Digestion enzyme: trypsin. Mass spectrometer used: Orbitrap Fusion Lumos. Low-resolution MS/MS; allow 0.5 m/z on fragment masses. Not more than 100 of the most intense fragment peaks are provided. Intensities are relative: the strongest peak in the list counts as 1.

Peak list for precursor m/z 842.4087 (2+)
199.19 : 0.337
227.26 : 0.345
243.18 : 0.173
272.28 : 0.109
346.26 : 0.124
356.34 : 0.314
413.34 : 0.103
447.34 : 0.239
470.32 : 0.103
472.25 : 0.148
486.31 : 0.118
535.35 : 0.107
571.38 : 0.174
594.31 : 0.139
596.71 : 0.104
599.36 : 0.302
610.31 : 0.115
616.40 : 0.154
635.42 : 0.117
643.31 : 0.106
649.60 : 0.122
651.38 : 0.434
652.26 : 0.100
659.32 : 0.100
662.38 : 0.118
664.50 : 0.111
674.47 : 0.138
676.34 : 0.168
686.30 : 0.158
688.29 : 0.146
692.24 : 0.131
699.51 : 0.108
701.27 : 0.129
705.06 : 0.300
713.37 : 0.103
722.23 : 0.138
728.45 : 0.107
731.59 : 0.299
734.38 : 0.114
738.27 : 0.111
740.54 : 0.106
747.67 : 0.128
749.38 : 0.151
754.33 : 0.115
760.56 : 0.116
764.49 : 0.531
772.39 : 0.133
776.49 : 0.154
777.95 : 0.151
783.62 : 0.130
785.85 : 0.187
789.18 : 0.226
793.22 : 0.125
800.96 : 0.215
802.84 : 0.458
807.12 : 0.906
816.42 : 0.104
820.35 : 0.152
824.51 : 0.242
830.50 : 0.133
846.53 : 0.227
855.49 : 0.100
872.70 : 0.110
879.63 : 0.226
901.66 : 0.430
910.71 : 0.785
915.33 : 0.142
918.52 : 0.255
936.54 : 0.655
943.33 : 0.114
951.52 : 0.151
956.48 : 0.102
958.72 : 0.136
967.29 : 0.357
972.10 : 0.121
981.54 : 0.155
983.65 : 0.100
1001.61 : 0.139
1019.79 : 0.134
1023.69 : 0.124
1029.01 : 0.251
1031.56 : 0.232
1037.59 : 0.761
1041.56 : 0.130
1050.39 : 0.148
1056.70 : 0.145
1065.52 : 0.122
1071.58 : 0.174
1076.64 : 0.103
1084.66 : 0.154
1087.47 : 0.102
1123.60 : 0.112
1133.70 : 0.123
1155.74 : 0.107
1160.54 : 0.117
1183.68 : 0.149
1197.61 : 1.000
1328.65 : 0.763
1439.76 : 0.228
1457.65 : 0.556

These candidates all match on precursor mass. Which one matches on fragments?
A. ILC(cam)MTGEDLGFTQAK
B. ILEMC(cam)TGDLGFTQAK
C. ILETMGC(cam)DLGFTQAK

It is B, ILEMC(cam)TGDLGFTQAK. Matched ions (b and y): 12 for A, 16 for B and 12 for C.

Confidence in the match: 99%
Identified fragments: [(346.26, "y3 +QAK"), (447.34, "y4 +T"), (594.31, "y5 +F"), (651.38, "y6 +G"), (764.49, "y7 +L"), (879.63, "y8 +D"), (936.54, "y9 +G"), (1037.59, "y10 +T"), (1197.61, "y11 +C(cam)"), (599.36, "y11 2+"), (1328.65, "y12 +M"), (1457.65, "y13 +E"), (227.26, "b2 +IL"), (356.34, "b3 +E"), (918.52, "y9-H2O"), (199.19, "a2"), (652.26, "y6 isotope")]